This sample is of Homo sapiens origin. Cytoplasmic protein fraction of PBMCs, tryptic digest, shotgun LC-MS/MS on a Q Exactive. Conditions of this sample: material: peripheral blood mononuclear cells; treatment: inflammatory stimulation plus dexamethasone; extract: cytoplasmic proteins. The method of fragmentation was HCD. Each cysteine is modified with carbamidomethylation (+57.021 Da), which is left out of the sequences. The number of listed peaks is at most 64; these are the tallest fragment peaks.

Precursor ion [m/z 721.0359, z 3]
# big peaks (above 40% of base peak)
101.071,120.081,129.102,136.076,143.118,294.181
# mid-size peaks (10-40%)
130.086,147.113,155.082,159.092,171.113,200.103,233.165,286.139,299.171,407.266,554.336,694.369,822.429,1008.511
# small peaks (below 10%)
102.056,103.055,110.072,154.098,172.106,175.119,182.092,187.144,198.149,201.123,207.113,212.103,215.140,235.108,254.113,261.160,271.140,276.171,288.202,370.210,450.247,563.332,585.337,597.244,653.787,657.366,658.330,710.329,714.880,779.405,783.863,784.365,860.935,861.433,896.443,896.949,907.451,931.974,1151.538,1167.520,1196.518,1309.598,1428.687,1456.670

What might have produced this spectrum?
GIQAAYEDFDRDLIFLFK
Estimated probability: 99%
Runners-up: nothing close

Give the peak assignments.
  147.113 y1 +K
  294.181 y2 +F
  407.266 y3 +L
  554.336 y4 +F
  657.366 y10^2
  714.880 y11^2 +D
  779.405 y12^2 +E
  860.935 y13^2 +Y
  931.974 y15^2 +AA
  171.113 b2 +GI
  299.171 b3 +Q
  370.210 b4 +A
  129.102 y1-H2O
  130.086 y1-NH3
  276.171 y2-H2O
  143.118 a2
  172.106 internal QA-CO
  200.103 internal QA
  207.113 internal AY-CO
  233.165 internal IF-CO
  235.108 internal AY
  261.160 internal IF
  271.140 internal QAA
  101.071 imm Q
  102.056 imm E
  120.081 imm F
  136.076 imm Y
  861.433 y13^2 iso1

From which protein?
Neutrophil collagenase (MMP8, P22894), residues 328 to 345.